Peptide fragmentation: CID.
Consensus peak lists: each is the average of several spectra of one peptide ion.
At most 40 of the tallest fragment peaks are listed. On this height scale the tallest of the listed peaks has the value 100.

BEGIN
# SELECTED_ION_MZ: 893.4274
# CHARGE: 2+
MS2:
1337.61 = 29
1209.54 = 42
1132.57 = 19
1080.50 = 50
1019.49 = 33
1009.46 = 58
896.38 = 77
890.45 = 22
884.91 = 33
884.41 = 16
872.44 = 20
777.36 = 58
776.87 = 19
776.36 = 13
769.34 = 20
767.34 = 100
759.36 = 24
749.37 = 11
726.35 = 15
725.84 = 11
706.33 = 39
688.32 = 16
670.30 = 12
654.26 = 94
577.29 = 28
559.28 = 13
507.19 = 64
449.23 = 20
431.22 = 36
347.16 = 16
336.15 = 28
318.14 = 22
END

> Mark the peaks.
y3 +DGR = 347.16, y4 +C(cam) = 507.19, y5 +F = 654.26, y6 +L = 767.34, y7 +E = 896.38, y8 +L = 1009.46, y9 +A = 1080.50, y10 +E = 1209.54, y11 +Q = 1337.61, y12²⁺ +I = 725.84, y13²⁺ +T = 776.36, b3 +SFT = 336.15, b4 +I = 449.23, b5 +Q = 577.29, b6 +E = 706.33, b7 +A = 777.36, b8 +L = 890.45, b9 +E = 1019.49, b10 +L = 1132.57, b3-H2O = 318.14, b4-H2O = 431.22, b5-H2O = 559.28, b6-H2O = 688.32, b7-H2O = 759.36, b8-H2O = 872.44, a7 = 749.37, precursor-H2O²⁺ = 884.41, precursor-NH3²⁺ = 884.91, y12²⁺+i = 726.35, y13²⁺+i = 776.87

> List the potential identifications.
SFTIQEALELFC(cam)DGR
Estimated confidence: firm

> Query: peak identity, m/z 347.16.
The peak at m/z 347.16 is the ion y3, which here means the last 3 residues (DGR), charge 1+.